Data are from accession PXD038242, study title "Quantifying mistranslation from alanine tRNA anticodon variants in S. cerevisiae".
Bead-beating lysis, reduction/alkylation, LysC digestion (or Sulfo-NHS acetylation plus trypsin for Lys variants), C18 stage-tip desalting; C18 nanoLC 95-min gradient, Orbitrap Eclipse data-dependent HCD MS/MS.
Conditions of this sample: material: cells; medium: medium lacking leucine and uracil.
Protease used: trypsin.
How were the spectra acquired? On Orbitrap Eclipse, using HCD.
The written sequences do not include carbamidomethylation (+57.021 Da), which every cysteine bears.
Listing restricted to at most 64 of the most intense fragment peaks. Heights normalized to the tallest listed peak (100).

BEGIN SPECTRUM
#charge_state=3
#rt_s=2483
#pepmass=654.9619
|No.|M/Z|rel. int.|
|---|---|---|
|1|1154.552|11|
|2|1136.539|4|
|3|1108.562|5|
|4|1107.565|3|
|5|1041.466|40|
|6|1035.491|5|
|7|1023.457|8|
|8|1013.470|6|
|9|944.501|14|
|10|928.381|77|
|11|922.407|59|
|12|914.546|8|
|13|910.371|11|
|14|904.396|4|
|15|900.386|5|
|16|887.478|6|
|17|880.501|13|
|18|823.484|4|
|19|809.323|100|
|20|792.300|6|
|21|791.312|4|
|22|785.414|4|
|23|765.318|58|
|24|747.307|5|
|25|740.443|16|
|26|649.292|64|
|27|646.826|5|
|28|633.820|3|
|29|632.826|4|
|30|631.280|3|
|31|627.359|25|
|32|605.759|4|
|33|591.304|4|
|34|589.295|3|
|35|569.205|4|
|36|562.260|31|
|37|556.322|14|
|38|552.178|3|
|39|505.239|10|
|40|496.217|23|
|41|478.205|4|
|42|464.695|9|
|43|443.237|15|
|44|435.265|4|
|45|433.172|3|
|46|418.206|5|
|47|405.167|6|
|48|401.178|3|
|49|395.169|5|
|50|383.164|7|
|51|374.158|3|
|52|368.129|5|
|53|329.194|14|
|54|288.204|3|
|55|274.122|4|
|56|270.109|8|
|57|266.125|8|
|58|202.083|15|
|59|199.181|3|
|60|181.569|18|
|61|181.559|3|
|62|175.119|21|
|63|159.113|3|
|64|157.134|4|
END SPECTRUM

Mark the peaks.
y7 at 809.323; b8 at 928.381; y6 at 649.292; y8 at 922.407; b7 at 765.318; b9 at 1041.466; y5 at 562.260; b4 at 496.217; y1 at 175.119; b10 at 1154.552; b8-H2O at 910.371; y4 at 505.239; b8^2 at 464.695; int(PGD) at 270.109; b2 at 266.125; b9-H2O at 1023.457; b7^2 at 383.164; y7-NH3 at 792.300; a9 at 1013.470; y7^2 at 405.167; y3 at 418.206; a8 at 900.386; y9 at 1035.491; b3 at 395.169; b7-H2O at 747.307; y7-H2O at 791.312; int(LC) at 274.122; b10-H2O at 1136.539; y8-H2O at 904.396; b4-H2O at 478.205; y6-H2O at 631.280; int(PGDY) at 433.172; y3-NH3 at 401.178; b7-H2O^2 at 374.158

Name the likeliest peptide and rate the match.
HQETPGDYLLCSGSQDR
Chance of being right: 99%
Lower-ranked matches: none found